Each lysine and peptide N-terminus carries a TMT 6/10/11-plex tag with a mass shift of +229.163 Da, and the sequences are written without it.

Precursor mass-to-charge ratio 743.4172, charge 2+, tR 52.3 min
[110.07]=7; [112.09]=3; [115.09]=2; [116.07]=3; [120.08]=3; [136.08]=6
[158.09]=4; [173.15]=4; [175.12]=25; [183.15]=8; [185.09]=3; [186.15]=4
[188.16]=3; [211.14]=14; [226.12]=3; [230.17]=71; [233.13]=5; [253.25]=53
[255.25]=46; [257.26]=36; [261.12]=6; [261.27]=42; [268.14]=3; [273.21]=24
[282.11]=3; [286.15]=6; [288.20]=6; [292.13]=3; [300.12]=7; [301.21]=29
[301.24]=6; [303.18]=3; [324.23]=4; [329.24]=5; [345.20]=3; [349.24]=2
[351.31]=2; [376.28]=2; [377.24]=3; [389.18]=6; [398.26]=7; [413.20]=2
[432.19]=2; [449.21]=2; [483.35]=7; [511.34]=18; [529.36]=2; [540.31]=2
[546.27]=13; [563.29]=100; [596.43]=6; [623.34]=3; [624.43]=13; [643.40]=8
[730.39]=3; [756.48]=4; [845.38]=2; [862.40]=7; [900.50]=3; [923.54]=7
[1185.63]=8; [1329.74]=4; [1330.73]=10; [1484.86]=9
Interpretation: APLLPSDPYQR
Probability correct: 99%
PTMs: only the fixed ones
Formula: C65[13C]4H109N16[15N]O19
Calculated monoisotopic mass: 1484.8190 Da
Bonds covered: 7 of 10
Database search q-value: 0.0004
Species: Pisum sativum
Observed mass: 1484.820 Da
Residues whose order the peaks leave open: P5-D7, P8-Y9
Annotation: 112.09 = imm. R-NH3; 136.08 = imm. Y; 158.09 = y_1-NH3; 175.12 = y_1; 230.17 = cleaved tag; 273.21 = a_1; 282.11 = internal PSD-H2O; 286.15 = y_2-NH3; 300.12 = internal PSD; 301.21 = b_1; 303.18 = y_2; 324.23 = internal PLL; 389.18 = internal PYQ; 398.26 = b_2; 413.20 = internal LPSD; 449.21 = y_3-NH3; 483.35 = a_3; 511.34 = b_3; 546.27 = y_4-NH3; 563.29 = y_4; 596.43 = a_4; 623.34 = internal PLLPSD; 624.43 = b_4; 845.38 = y_7-NH3; 862.40 = y_7; 923.54 = b_7; 1185.63 = y_10

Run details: Species sampled: Lathyrus oleraceus subsp. oleraceus. Recorded for this sample: material: seed protein isolate. The proteins underwent trypsin digestion. The mass spectrometer was Q Exactive.